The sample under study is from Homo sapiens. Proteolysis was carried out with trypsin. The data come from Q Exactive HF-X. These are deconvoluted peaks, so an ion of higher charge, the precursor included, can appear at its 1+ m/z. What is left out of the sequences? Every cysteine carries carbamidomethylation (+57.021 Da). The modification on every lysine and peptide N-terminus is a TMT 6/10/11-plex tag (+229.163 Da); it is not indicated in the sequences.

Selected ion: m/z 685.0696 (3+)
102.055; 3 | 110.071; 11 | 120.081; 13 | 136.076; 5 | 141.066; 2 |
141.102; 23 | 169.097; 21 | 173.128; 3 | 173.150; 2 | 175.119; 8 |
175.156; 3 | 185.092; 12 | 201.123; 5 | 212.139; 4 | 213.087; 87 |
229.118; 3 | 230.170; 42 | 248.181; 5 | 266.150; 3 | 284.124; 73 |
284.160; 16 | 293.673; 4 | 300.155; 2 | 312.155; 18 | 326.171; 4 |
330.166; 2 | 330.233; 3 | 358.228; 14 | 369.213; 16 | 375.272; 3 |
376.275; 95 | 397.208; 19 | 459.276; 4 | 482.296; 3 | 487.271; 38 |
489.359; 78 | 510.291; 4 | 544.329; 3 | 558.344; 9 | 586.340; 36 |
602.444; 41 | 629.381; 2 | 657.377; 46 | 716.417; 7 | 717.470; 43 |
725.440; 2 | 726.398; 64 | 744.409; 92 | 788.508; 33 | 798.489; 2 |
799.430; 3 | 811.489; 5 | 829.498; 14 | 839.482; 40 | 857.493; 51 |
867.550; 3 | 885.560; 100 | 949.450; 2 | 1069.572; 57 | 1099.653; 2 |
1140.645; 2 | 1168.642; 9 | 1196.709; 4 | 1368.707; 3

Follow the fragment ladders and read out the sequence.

Charge 3+ and m/z 685.0696 put the neutral mass of the precursor at 2052.187 Da.

With water plus a proton (19.018) as the starting point, the y ladder from the C-terminus reads:
y1 376.275: +357.257 = K(+229.16)
y2 489.359: +113.084 = L/I
y3 602.444: +113.085 = L/I
y4 717.470: +115.026 = D
y5 788.508: +71.038 = A
y6 885.560: +97.052 = P
y8 1099.653: +214.093 = a gap that could be D + V
y9 1196.709: +97.056 = P
The gap from the last y ion to the whole peptide (MH+) is 856.49, which corresponds to a stretch of undetermined residues

b ladder, read from the N-terminal end, beginning with a proton (1.007):
b1 358.228: +357.221 = Q with the terminal +229.16
b2 487.271: +129.043 = E
b3 586.340: +99.069 = V
b4 657.377: +71.037 = A
b5 744.409: +87.032 = S
b6 857.493: +113.084 = L/I
b8 1069.572: +212.079 = a gap that could be D + P
b9 1168.642: +99.070 = V

Joining the ladders at b 1069.572 and y 1099.653: 115.02 = D

The matched peptide is QEVASLPDVPADLLK, calculated mass 2052.187 Da. The ladders do not distinguish L from I.

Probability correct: 99%
Fragment matches:
* 885.560 = y_6
* 376.275 = y_1
* 744.409 = b_5
* 213.087 = internal PD
* 489.359 = y_2
* 284.124 = internal PAD
* 726.398 = b_5-H2O
* 1069.572 = b_8
* 857.493 = b_6
* 657.377 = b_4
* 717.470 = y_4
* 230.170 = cleaved tag
* 602.444 = y_3
* 839.482 = b_6-H2O
* 487.271 = b_2
* 586.340 = b_3
* 788.508 = y_5
* 141.102 = internal PA-CO
* 169.097 = internal PA
* 397.208 = internal PADL
* 312.155 = internal PDV
* 369.213 = internal ASLP
* 829.498 = a_6
* 358.228 = b_1
* 185.092 = internal PD-CO
* 558.344 = a_3
* 1168.642 = b_9
* 716.417 = a_5
* 201.123 = internal SL
* 326.171 = internal LPD
* 459.276 = a_2
* 510.291 = internal PADLL
* 1196.709 = y_9
* 867.550 = y_6-H2O
* 330.233 = a_1
* 229.118 = internal EV
* 102.055 = imm(E)
* 173.128 = internal SL-CO
* 1099.653 = y_8
* 300.155 = internal EVA
* 1140.645 = a_9
* 629.381 = a_4